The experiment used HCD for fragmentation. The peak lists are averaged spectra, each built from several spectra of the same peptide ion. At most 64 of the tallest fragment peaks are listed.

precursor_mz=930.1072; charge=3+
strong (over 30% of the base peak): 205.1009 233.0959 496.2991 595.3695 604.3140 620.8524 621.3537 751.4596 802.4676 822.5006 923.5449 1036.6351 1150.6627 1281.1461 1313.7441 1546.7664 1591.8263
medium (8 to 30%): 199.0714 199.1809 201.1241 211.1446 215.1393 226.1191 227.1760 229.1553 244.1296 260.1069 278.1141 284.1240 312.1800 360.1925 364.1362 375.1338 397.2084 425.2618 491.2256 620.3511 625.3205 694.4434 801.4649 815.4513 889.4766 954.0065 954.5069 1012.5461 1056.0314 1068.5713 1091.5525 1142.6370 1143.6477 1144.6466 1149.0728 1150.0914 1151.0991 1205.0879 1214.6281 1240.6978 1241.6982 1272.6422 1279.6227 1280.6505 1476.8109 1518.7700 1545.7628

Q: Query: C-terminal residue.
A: Arginine (R)

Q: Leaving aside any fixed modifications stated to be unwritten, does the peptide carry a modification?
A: No modification to report.

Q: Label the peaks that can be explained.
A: 205.1009 -> a2, 215.1393 -> internal LT, 233.0959 -> b2, 260.1069 -> internal MQ, 278.1141 -> internal YN, 312.1800 -> y2, 364.1362 -> b3, 375.1338 -> internal MQD, 425.2618 -> y3, 496.2991 -> y4, 595.3695 -> y5, 694.4434 -> y6, 751.4596 -> y7, 822.5006 -> y8, 889.4766 -> y16++, 923.5449 -> y9, 954.0065 -> y17++, 954.5069 -> y17++ isotope, 1036.6351 -> y10, 1056.0314 -> y19++, 1091.5525 -> y20++, 1149.0728 -> y21++, 1150.6627 -> y11, 1313.7441 -> y12, 1476.8109 -> y13, 1591.8263 -> y14

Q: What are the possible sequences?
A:
- TMMQDAGFESVDYYNLTAGVVALHR (0.99)

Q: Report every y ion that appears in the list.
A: y2, y3, y4, y5, y6, y7, y8, y9, y10, y11, y12, y13, y14, y16, y17, y19, y20 and y21.

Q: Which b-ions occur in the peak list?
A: b2 and b3.